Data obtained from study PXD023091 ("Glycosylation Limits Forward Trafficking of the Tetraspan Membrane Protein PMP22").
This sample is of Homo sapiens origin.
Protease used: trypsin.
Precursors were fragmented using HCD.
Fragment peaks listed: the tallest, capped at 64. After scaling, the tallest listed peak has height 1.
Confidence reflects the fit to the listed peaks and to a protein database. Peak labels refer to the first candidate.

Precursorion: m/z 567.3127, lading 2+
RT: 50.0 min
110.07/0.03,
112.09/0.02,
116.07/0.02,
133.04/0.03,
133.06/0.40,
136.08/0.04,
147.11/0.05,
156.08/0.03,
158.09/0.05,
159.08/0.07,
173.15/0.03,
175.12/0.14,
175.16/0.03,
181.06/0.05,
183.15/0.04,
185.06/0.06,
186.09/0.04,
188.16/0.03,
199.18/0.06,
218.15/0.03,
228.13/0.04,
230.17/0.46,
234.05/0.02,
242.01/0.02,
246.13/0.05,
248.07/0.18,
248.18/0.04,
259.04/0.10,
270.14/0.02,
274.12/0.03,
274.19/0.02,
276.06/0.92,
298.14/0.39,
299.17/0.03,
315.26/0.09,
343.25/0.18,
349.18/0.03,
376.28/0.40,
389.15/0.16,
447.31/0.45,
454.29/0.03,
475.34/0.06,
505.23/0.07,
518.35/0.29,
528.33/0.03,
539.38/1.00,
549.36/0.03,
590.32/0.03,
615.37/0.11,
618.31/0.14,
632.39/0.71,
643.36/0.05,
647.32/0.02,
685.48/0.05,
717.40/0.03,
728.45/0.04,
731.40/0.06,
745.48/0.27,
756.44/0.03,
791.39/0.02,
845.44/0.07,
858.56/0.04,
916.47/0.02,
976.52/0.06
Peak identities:
m/z 376.28: y1 +K[TMT6plex]
m/z 447.31: y2 +A
m/z 518.35: y3 +A
m/z 632.39: y4 +N
m/z 745.48: y5 +I
m/z 858.56: y6 +L
m/z 276.06: b2 +DC[Carbamidomethyl]
m/z 389.15: b3 +L
m/z 615.37: y4-NH3
m/z 728.45: y5-NH3
m/z 248.07: a2
m/z 158.09: int NA-CO
m/z 186.09: int NA
m/z 228.13: int IN
m/z 246.13: int C[Carbamidomethyl]L-CO
m/z 274.12: int C[Carbamidomethyl]L
m/z 299.17: int INA
m/z 133.04: C(cam) immonium
m/z 230.17: tag ion
Ranking:
#1 DC[Carbamidomethyl]LINAAK[TMT6plex]	firm
Modified residues: carbamidomethylation on C2 and a TMT 6/10/11-plex tag on K8; Monoisotopic mass: 1132.6113 Da; Precursor error: -0.4 ppm; Matched intensity: 53%; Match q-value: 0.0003; Species: Homo sapiens; Neutral mass: 1132.611 Da